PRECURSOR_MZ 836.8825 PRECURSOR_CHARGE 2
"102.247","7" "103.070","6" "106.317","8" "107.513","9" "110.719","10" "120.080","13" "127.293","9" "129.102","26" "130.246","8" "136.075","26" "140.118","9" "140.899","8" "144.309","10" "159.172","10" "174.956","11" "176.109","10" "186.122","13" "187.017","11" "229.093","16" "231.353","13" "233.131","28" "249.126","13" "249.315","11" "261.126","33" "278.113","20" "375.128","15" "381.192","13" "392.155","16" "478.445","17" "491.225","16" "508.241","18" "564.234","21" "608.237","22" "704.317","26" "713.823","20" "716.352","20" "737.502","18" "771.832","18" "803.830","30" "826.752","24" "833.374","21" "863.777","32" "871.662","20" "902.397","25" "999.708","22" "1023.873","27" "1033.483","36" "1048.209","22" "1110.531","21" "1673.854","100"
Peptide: M(+15.99)LSDTPTASIYNNVM
P(correct): 90%
Mods: oxidation on M1 | Chemical formula: C70H113N17O26S2 | Error: +1.2 ppm | Intensity explained: 25% | Backbone bonds with an ion: 5 of 14 | Protein: SLAM family member 7 (SLAMF7, F1MIE5) | Residues: 322-336
Matched peaks: 136.075 immonium Y; 233.131 a2; 249.126 y2; 261.126 b2; 392.155 int. YNN; 491.225 int. YNNV; 564.234 b5; 833.374 b8; 902.397 b9-H2O; 1033.483 b10

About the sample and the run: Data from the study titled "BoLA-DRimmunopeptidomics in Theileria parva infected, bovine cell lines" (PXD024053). The biological material was derived from Bos taurus. Was there a digestion step? No, the peptides were measured without protease treatment.